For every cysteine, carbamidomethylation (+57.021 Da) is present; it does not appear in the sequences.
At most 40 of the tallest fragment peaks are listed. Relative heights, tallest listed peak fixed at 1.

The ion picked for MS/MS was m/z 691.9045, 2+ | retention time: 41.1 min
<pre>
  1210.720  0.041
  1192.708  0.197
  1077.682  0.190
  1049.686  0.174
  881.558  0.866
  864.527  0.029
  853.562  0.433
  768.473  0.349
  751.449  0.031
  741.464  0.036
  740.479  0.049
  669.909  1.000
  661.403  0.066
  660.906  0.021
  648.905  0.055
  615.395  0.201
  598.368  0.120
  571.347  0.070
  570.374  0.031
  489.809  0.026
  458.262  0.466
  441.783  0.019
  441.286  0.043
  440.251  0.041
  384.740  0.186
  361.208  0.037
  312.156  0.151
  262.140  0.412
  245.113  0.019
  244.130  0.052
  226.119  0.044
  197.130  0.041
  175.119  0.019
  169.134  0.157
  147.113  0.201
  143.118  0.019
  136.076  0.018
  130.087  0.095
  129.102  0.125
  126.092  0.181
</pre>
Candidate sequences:
1) RLQTVK[Malonyl]LPVDK | 99%
Modifications: malonylation on K6 | Monoisotopic mass: 1381.7929 Da | Bond coverage: 6 of 10 | Protein match: Regucalcin (Rgn, Q64374)
Fragment matches: y1-H2O (129.102); y1-NH3 (130.087); y1 (147.113); y2-H2O (244.130); y2-NH3 (245.113); y2 (262.140); internal-PVD (312.156); y3 (361.208); y4-H2O (440.251); y4 (458.262); a5 (570.374); y5 (571.347); b5 (598.368)

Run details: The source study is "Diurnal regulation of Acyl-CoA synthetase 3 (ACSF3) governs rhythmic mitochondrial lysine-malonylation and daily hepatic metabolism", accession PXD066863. The sample was obtained from Mus musculus. Sample conditions: material: liver; genotype: Acsf3 knockdown (sh-Acsf3); time: 21 hour; extract: anti-malonyl-lysine antibody enrichment; spike-in: heavy SILAC liver reference mix. Protease used: trypsin. The mass spectrometer used was Orbitrap Exploris 480, with HCD as the fragmentation method.